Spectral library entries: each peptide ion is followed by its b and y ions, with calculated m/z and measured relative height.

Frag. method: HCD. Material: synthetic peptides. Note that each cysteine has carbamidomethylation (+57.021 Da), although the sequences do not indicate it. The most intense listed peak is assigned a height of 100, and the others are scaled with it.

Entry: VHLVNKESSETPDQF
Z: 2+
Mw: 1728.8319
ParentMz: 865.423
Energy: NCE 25
mz_array: [237.135,294.145,350.219,449.287,506.225,563.330,607.272,612.815,691.425,718.854,782.884,815.889,820.468,907.500,910.379,994.532,1123.574,1167.516,1224.622,1281.559,1380.628,1436.702,1493.712]
intensity_array: [52,17,40,16,100,9,28,7,6,22,63,13,5,6,4,4,27,6,77,10,17,9,20]
annotation: ["b2+","y2+","b3+","b4+","y4+","b5+","y5+","b11++","b6+","b13++","b14++","y14++","b7+","b8+","y8+","b9+","b10+","y10+","b11+","y11+","y12+","b13+","y13+"]

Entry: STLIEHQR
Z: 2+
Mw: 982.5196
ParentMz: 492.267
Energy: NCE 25
mz_array: [175.119,189.087,302.171,303.178,341.685,398.227,415.255,440.236,448.751,569.279,681.357,682.363,795.447,809.415]
intensity_array: [9,31,35,17,22,100,8,42,26,99,9,96,56,4]
annotation: ["y1+","b2+","b3+","y2+","y5++","y6++","b4+","y3+","y7++","y4+","b6+","y5+","y6+","b7+"]

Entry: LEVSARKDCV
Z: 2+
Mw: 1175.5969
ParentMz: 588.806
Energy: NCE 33
mz_array: [243.134,278.117,342.202,374.692,393.144,418.208,429.234,450.251,467.742,521.239,530.266,532.264,656.373,677.340,748.377,784.468,835.409,899.495,934.477,1063.520]
intensity_array: [83,11,4,1,1,21,1,4,46,4,7,33,3,5,16,6,95,14,100,26]
annotation: ["b2+","y2+","b3+","y6++","y3+","y7++","b4+","b8++","y8++","y4+","b9++","y9++","b6+","y5+","y6+","b7+","y7+","b8+","y8+","y9+"]

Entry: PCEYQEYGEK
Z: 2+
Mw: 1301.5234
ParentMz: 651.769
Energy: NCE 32
mz_array: [147.113,258.091,276.155,333.177,387.133,496.240,550.197,603.243,625.283,678.255,753.341,807.298,916.405,970.361,1045.447,1156.425,1205.478]
intensity_array: [19,57,6,32,34,52,16,10,29,9,21,15,54,3,71,2,100]
annotation: ["y1+","b2+","y2+","y3+","b3+","y4+","b4+","y9++","y5+","b5+","y6+","b6+","y7+","b7+","y8+","b9+","y9+"]

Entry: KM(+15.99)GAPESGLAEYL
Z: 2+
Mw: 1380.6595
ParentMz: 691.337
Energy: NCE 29
mz_array: [132.102,276.138,295.165,333.159,387.676,404.196,424.208,444.218,479.737,495.245,544.258,625.790,630.292,717.324,774.345,887.429,958.466,978.478,1087.509,1250.572]
intensity_array: [15,2,100,1,5,37,4,35,37,2,25,4,9,6,28,33,29,9,88,4]
annotation: ["y1+","b2+","y2+","b3+","b8++","b4+","y3+","b9++","b10++","y4+","b11++","b12++","b6+","b7+","b8+","b9+","b10+","y9+","b11+","b12+"]

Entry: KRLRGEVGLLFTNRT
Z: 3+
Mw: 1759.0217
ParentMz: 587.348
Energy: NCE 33
mz_array: [120.066,276.167,277.698,306.209,319.666,370.730,390.210,420.264,448.775,491.257,505.317,561.859,635.393,638.326,685.917,738.420,742.938,751.410,864.494,921.515,1020.584]
intensity_array: [46,5,14,8,8,62,16,11,22,51,35,62,41,100,11,27,27,59,11,19,8]
annotation: ["y1+","y2+","b4++","b5++","y5++","b6++","y3+","b7++","b8++","y4+","b9++","b10++","b11++","y5+","b12++","y13++","b13++","y6+","y7+","y8+","y9+"]

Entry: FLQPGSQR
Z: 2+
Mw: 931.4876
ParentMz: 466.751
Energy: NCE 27
mz_array: [175.119,261.160,272.646,303.178,336.675,389.218,447.231,544.284,672.342,785.426]
intensity_array: [2,18,3,2,2,11,6,100,24,2]
annotation: ["y1+","b2+","y5++","y2+","y6++","b3+","y4+","y5+","y6+","y7+"]